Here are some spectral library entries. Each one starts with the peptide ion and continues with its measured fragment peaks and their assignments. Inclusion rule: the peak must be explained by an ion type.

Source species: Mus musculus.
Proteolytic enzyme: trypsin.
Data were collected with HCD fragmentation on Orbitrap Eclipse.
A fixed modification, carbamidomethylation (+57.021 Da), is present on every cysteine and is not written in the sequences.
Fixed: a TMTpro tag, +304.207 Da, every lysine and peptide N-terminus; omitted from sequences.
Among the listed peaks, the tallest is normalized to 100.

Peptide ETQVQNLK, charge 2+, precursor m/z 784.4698
305.21	47	cleaved tag
406.26	17	a1
434.26	61	b1
451.32	100	y1
535.30	32	b2
564.40	47	y2
635.37	23	a3
645.35	16	b3-18
663.36	93	b3
678.45	47	y3
734.44	22	a4
744.42	11	b4-18
762.43	70	b4
775.46	15	precursor-18(2+)
775.96	33	precursor-17(2+)
788.49	8	y4-18
789.48	16	y4-17
806.51	53	y4
862.50	10	a5
872.48	7	b5-18
890.49	62	b5
905.57	33	y5
976.54	8	a6
1004.53	65	b6
1033.63	12	y6
1089.62	9	a7
1117.62	47	b7
1134.68	31	y7
How sure: 99%

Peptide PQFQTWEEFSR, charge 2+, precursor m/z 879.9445
120.08	25	imm F
158.09	16	y1-17
159.09	27	imm W
175.12	49	y1
245.12	20	y2-17
262.15	23	y2
305.21	100	cleaved tag
392.19	17	y3-17
409.22	79	y3
502.33	18	a2
530.33	63	b2
538.26	80	y4
649.40	27	a3
667.30	28	y5
677.39	63	b3
777.46	20	a4
805.45	59	b4
853.38	44	y6
870.94	26	precursor-18(2+)
888.49	30	b5-18
906.50	68	b5
954.43	42	y7
1064.48	14	y8-18
1065.46	15	y8-17
1082.49	39	y8
1092.58	14	b6
1221.62	22	b7
1229.56	79	y9
1350.67	22	b8
1357.62	44	y10
How sure: 99%

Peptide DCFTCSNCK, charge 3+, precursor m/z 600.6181
120.08	51	imm F
202.08	3	int(SN)
220.08	3	int(CS-28)
248.07	3	int(CS)
262.09	3	int(TC)
305.21	15	cleaved tag
306.18	9	y2(2+)
344.10	2	int(CSN-18)
362.11	4	int(CSN)
420.24	36	b1
451.32	56	y1
552.28	16	a2
580.27	100	b2
594.32	3	y2-17
611.35	47	y2
699.35	28	a3
708.37	15	y3-17
725.39	21	y3
727.34	57	b3
795.40	16	y4-17
800.39	9	a4
810.38	30	b4-18
812.43	22	y4
828.39	32	b4
955.43	7	y5-17
960.42	6	a5
970.41	3	b5-18
972.46	7	y5
988.42	7	b5
1057.44	4	b6-18
1075.45	3	b6
1189.50	3	b7
How sure: 99%

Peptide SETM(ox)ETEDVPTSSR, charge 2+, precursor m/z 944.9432
349.18	5	y3
392.25	5	b1
521.29	4	b2
530.26	7	y5-17
547.28	14	y5
594.34	3	a3
622.34	6	b3
629.33	3	y6-17
646.35	53	y6
761.38	7	y7
898.42	3	b5
912.94	100	precursor-64(2+)
935.47	4	b6-64
935.94	3	precursor-18(2+)
991.47	5	y9
1179.53	17	b8-64
1203.54	4	y11-64
1243.53	8	b8
1304.60	4	y12-64
1342.60	4	b9
How sure: 99%

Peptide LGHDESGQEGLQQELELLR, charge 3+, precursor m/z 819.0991
110.07	31	imm H
175.12	35	y1
240.10	9	int(QE-18)
258.11	10	int(QE)
271.18	9	y2-17
288.20	16	y2
305.21	12	cleaved tag
306.69	38	b3(2+)
315.13	11	int(GQE)
364.21	100	b4(2+)
390.30	9	a1
401.29	35	y3
418.30	34	b1
428.73	64	b5(2+)
463.24	25	b6-18(2+)
472.24	41	b6(2+)
475.32	70	b2
491.75	26	b7-18(2+)
500.76	29	b7(2+)
530.33	27	y4
555.78	15	b8-18(2+)
564.78	43	b8(2+)
584.38	18	a3
612.38	35	b3
620.30	12	b9-18(2+)
629.31	20	b9(2+)
643.41	40	y5
648.81	10	b10-18(2+)
649.31	15	b10-17(2+)
657.82	56	b10(2+)
727.41	33	b4
772.46	39	y6
856.45	21	b5
883.49	19	y7-17
900.52	63	y7
943.48	13	b6
1000.50	20	b7
1010.57	10	y8-18
1011.55	33	y8-17
1028.57	69	y8
1128.56	9	b8
1141.66	26	y9
1181.66	10	y10-17
1198.68	82	y10
1309.71	11	y11-18
1310.71	14	y11-18 isotope
1327.72	43	y11
1328.73	47	y11 isotope
1512.81	18	y13
1513.81	22	y13 isotope
1599.84	14	y14
1600.84	20	y14 isotope
How sure: 99%

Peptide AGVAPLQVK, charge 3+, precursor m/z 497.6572
183.15	12	int(PL-28)
211.14	7	int(PL)
226.16	1	y1(2+)
242.15	2	int(LQ)
305.21	3	cleaved tag
339.20	13	int(PLQ)
376.25	5	b1
433.27	13	b2
436.28	2	y5-17(2+)
444.80	2	y5(2+)
451.32	47	y1
504.35	10	a3
532.34	44	b3
550.39	36	y2
575.38	5	a4
603.38	100	b4
660.44	3	y3-18
661.42	12	y3-17
678.45	16	y3
700.43	2	b5
785.52	3	a6
791.53	5	y4
813.51	11	b6
888.58	2	y5
941.57	2	b7
How sure: 99%